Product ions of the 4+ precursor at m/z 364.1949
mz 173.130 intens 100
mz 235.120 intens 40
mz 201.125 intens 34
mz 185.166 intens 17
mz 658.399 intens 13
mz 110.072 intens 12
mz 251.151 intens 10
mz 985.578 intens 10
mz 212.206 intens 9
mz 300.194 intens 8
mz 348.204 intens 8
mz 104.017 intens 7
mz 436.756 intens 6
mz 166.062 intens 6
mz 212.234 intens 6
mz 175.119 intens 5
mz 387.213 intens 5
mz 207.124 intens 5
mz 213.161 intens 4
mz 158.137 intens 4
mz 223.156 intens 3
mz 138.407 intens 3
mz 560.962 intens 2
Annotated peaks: 110.072 -> Imm-H, 175.119 -> y1, 387.213 -> y6²⁺, 436.756 -> y7²⁺, 658.399 -> y5, 985.578 -> y8
Proposed peptide: MAEHIVDLVRDR
Est. probability: 0.90
Could also be: -
Modified residues: none | Elemental formula: C61H104N20O19S | Calculated monoisotopic mass: 1452.7507 Da | Bond coverage: 5 of 11 | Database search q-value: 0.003 | Source protein: Aerobic glycerol-3-phosphate dehydrogenase (glpD, P18158) | Organism: Bacillus subtilis | Order not shown by the fragments: M1-H4, L8-D11

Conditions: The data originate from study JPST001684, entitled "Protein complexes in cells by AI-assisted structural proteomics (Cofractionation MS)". Organism(s): Bacillus subtilis subsp. subtilis str. 168. Experimental condition: strain: 168. Cleaved with trypsin. Source instrument: Q Exactive.